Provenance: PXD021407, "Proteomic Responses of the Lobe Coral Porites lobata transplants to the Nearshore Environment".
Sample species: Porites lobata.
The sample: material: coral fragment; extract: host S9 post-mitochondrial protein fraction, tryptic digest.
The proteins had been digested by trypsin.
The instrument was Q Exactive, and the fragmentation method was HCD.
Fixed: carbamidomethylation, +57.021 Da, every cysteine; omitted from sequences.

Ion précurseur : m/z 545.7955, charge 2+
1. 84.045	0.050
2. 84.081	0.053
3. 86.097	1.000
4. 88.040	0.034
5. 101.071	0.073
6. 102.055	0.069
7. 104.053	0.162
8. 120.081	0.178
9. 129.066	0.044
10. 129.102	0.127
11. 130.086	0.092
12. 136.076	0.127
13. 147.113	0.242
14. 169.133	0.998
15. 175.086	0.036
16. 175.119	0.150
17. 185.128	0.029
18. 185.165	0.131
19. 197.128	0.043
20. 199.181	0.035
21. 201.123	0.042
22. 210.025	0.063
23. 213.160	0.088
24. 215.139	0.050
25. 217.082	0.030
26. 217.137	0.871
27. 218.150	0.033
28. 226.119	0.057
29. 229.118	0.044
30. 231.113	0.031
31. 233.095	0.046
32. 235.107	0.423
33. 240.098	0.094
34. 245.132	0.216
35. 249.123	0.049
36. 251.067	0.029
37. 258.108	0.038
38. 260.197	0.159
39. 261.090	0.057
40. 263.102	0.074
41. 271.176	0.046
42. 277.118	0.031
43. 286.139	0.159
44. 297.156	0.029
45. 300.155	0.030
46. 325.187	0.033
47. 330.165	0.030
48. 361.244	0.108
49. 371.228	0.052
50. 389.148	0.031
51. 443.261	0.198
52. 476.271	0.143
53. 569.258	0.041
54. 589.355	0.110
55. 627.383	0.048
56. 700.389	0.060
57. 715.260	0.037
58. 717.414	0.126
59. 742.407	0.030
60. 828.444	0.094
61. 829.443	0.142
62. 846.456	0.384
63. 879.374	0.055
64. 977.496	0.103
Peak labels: {"84.045": "immonium E-H2O", "84.081": "immonium K-NH3", "86.097": "immonium L/I", "88.040": "immonium D", "101.071": "immonium Q", "102.055": "immonium E", "104.053": "immonium M", "129.102": "y1-H2O", "130.086": "y1-NH3", "147.113": "y1", "197.128": "internal TI-H2O", "201.123": "internal ID-CO", "215.139": "internal TI", "217.082": "internal DT", "217.137": "a2", "229.118": "internal ID", "233.095": "internal ME-CO", "240.098": "internal EQ-H2O", "245.132": "b2", "258.108": "internal EQ", "260.197": "y2", "261.090": "internal ME", "330.165": "internal IDT", "361.244": "y3", "389.148": "internal MEQ", "476.271": "y4", "589.355": "y5", "700.389": "y6-NH3", "717.414": "y6", "828.444": "y7-H2O", "846.456": "y7", "977.496": "y8"}
Proposed peptide: LMEQIDTIK (0.99)
Mods: none
Molecular formula: C47H83N11O16S
Monoisotopic mass: 1089.5740 Da
Precursor mass error: +2.2 ppm
Protein: BRO1 domain-containing protein (PLOB_00010424, A0ABN8QSV1)
Residues: 556-564
Taxon: Porites lobata
Neutral mass: 1089.576 Da
Order not fixed by the main ion series: none
Probable co-eluting peptide: DFSDALPQAK (2+, m/z 546.27): y2 218.150, b2 263.102, y4 443.261, y6 627.383, y7 742.407, y8 829.443